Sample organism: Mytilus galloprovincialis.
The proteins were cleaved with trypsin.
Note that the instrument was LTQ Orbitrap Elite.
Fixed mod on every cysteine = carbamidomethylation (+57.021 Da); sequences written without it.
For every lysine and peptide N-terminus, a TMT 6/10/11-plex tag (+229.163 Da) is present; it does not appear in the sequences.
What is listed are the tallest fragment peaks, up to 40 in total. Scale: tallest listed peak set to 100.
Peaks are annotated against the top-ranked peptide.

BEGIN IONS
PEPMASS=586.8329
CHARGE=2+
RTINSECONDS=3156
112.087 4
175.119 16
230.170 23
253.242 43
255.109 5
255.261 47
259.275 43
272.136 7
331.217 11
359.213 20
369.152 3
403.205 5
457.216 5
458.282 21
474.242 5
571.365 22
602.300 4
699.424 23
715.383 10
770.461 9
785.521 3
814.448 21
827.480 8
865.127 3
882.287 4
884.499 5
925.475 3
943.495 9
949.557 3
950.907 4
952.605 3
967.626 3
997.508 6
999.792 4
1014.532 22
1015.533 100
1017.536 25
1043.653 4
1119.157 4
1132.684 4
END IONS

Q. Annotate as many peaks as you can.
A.
175.12: y1 +R
403.21: y4 +GGN
474.24: y5 +A
602.30: y6 +Q
715.38: y7 +L
814.45: y8 +V
359.21: b1 +E
458.28: b2 +V
571.37: b3 +L
699.42: b4 +Q
770.46: b5 +A
827.48: b6 +G
884.50: b7 +G
272.14: y2-NH3
457.22: y5-NH3
331.22: a1
112.09: imm. R-NH3
230.17: whole tag

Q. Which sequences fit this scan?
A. EVLQAGGNR
Match probability: 99%

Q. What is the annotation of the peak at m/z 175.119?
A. m/z 175.119 is y1: the last residue (R), charge 1+.

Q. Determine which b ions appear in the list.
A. b1, b2, b3, b4, b5, b6 and b7.

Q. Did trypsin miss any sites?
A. No site was missed.

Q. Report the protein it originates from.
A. Uncharacterized protein (MGAL_10B060076, A0A8B6C0E1), residues 137 to 145.